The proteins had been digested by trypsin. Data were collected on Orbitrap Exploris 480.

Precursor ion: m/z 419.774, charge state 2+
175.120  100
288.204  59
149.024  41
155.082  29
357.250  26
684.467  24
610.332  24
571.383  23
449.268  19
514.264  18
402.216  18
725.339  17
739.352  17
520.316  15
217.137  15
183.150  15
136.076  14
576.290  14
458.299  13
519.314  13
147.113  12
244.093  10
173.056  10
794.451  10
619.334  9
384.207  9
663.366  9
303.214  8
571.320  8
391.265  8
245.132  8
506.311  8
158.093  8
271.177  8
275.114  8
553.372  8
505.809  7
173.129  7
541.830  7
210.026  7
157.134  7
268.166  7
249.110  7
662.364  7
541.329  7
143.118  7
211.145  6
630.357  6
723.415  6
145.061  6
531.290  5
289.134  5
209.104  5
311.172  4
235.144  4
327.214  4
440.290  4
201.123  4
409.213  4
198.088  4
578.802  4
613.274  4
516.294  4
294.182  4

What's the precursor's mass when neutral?
837.533 Da, where the mass equals 2 times (m/z − 1.00728).

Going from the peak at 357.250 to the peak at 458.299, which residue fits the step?
It works out to 101.049, which fits threonine (T) (residue mass 101.048).

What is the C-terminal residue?
It is lysine (K).

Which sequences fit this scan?
* GPILTPLK, near certain

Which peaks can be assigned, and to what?
147.113 = y1 | 155.082 = b2 | 268.166 = b3 | 357.250 = y3 | 391.265 = y7²⁺ | 440.290 = y4-H2O | 458.299 = y4 | 553.372 = y5-H2O | 571.383 = y5 | 684.467 = y6

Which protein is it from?
Mannosyl-oligosaccharide glucosidase (CHLRE_13g579734v5, A0A2K3D0A9), residues 45 to 52.

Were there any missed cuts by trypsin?
The peptide contains none.